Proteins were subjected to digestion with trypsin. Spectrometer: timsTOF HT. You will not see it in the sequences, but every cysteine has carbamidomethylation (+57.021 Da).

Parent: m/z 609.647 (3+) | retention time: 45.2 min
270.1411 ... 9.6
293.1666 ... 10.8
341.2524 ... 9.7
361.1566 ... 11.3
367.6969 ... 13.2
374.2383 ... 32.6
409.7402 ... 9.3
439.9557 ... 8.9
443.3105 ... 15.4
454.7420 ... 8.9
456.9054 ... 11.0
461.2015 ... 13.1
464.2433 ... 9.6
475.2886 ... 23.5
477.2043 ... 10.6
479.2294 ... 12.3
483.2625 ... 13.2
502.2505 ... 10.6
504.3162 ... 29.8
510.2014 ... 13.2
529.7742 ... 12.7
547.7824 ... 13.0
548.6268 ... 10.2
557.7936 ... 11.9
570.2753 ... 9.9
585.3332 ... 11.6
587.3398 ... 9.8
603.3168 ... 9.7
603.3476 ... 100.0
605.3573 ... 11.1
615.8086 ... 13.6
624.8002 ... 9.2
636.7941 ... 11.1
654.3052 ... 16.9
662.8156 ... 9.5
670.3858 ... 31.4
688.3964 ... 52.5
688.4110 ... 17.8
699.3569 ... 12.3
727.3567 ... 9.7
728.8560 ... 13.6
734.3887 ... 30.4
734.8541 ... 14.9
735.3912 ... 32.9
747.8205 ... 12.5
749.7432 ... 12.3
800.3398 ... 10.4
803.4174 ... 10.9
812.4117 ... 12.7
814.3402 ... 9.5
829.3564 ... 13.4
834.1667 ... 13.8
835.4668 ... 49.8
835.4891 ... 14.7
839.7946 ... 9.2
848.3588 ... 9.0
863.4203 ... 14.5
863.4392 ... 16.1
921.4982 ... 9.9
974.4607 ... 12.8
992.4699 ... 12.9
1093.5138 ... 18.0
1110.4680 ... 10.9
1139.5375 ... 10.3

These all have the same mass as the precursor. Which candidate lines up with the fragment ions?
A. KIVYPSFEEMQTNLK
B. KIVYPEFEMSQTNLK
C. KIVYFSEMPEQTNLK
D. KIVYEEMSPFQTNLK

A
Counting the matched b and y ions gives 14 for A, 6 for B, 6 for C and 6 for D.

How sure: confident
Labelled peaks:
293.1666  y5-H2O(2+)
341.2524  b3
367.6969  y6(2+)
374.2383  y3
461.2015  int(PSFE)
475.2886  y4
504.3162  b4
570.2753  y9(2+)
585.3332  y5-H2O
603.3476  y5
670.3858  b6-H2O
688.3964  b6
727.3567  b12(2+)
734.3887  y6
734.8541  y12-H2O(2+)
835.4668  b7
863.4203  y7
974.4607  y8-H2O
992.4699  y8
1139.5375  y9